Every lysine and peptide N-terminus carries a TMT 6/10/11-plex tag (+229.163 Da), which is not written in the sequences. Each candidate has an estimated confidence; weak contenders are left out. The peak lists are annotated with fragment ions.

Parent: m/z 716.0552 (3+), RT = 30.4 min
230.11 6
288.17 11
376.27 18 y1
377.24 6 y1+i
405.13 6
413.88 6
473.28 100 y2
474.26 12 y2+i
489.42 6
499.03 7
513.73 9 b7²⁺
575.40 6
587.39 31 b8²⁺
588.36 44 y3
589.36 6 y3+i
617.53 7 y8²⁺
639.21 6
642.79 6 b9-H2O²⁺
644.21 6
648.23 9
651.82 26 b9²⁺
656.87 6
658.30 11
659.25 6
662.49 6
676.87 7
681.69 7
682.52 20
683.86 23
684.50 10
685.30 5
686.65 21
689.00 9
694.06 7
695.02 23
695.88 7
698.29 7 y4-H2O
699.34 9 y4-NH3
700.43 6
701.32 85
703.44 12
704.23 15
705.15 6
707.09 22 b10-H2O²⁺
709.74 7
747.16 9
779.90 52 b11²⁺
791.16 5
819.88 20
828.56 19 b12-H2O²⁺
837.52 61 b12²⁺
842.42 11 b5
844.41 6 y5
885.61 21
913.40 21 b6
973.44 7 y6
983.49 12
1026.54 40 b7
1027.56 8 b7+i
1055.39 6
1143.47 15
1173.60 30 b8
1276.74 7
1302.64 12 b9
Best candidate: LLEQEALM[+15.9949]EQQDPK - 0.99
Molecular formula: C87[13C]8H158N20[15N]2O31S | Calculated mass: 2145.1393 Da | Precursor error: +2.1 ppm | Share of listed intensity explained: 55% | Protein: Formin-like protein 2 (FMNL2, Q96PY5) | Location: 1002-1015 | Protein's organism: Homo sapiens | Order taken from the database: L1-E5

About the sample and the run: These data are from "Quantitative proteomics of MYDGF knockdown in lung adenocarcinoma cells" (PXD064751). The sample was sourced from Homo sapiens. Protein in TEABC, TCEP reduction, MMTS alkylation, trypsin digestion, TMT 6-plex labelling and pooling; SCX fractionation then nano reversed-phase C18 LC-MS/MS on an Orbitrap Fusion Lumos. Digest: trypsin. These are CID spectra acquired on Orbitrap Fusion Lumos. Fragments were measured at unit resolution, so match them within 0.5 m/z.